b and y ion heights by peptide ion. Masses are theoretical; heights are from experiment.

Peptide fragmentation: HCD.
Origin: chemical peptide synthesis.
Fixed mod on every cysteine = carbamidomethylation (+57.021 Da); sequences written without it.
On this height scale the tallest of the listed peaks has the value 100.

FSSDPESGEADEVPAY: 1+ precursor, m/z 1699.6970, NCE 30
235.108	2	b2
253.118	1	y2
350.171	25	y3
437.167	9	b4
449.239	6	y4
534.219	2	b5
663.262	20	b6
750.294	17	b7
807.316	12	b8
936.358	39	b9
1007.395	28	b10
1122.422	25	b11
1251.465	62	b12
1263.538	12	y12
1350.533	100	b13
1447.586	2	b14
1518.623	4	b15

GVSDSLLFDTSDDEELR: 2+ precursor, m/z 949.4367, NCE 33
157.097	8	b2
175.119	11	y1
244.129	4	b3
288.203	12	y2
359.156	7	b4
417.246	6	y3
446.188	6	b5
546.288	18	y4
559.272	12	b6
661.315	19	y5
672.356	4	b7
776.342	8	y6
819.425	2	b8
863.374	18	y7
964.422	41	y8
1079.449	58	y9
1226.517	100	y10
1339.601	57	y11
1452.685	11	y12
1539.717	7	y13
1654.744	2	y14
1741.776	2	y15

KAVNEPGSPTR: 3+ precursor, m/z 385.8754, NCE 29
175.119	29	y1
187.113	33	y3++
307.666	87	y6++
373.219	100	y3
413.251	13	b4
460.251	38	y4
517.273	76	y5
542.293	71	b5
614.326	43	y6
696.367	13	b7

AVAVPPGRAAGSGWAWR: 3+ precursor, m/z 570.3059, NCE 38
171.113	49	b2
175.119	21	y1
242.150	43	b3
341.218	2	b4
361.198	2	y2
432.235	3	y3
559.286	1	y10++
587.797	3	y11++
618.315	1	y4
636.323	34	y12++
675.336	3	y5
684.850	100	y13++
734.384	7	y14++
762.368	2	y6
769.902	26	y15++
819.390	5	y7
890.427	5	y8
961.464	10	y9
1271.639	1	y12

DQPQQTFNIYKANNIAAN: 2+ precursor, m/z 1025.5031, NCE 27
133.061	61	y1
204.098	22	y2
244.093	80	b2
275.135	28	y3
341.146	8	b3
388.219	13	y4
469.204	17	b4
502.262	8	y5
597.263	24	b5
616.305	4	y6
687.342	17	y7
698.310	26	b6
717.854	3	b12++
774.876	6	b13++
815.437	37	y8
831.897	21	b14++
845.379	15	b7
855.434	3	y15++
888.439	20	b15++
903.960	100	y16++
923.958	11	b16++
959.476	17	b17++
978.500	47	y9
1072.506	29	b9
1091.584	16	y10
1205.627	25	y11
1235.569	9	b10
1352.696	19	y12
1434.701	11	b12
1453.743	21	y13
1548.744	8	b13
1581.802	8	y14
1662.787	5	b14
1806.913	5	y16

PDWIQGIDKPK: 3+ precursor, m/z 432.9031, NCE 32
147.113	11	y1
186.634	1	y3++
213.087	43	b2
244.166	73	y2
300.689	3	y5++
329.200	4	y6++
372.261	26	y3
393.229	1	y7++
399.166	100	b3
449.771	1	y8++
487.287	59	y4
512.250	28	b4
527.272	1	b9++
542.811	1	y9++
600.372	10	y5
640.309	2	b5
657.393	62	y6
697.330	5	b6
785.452	5	y7
810.414	1	b7
898.536	4	y8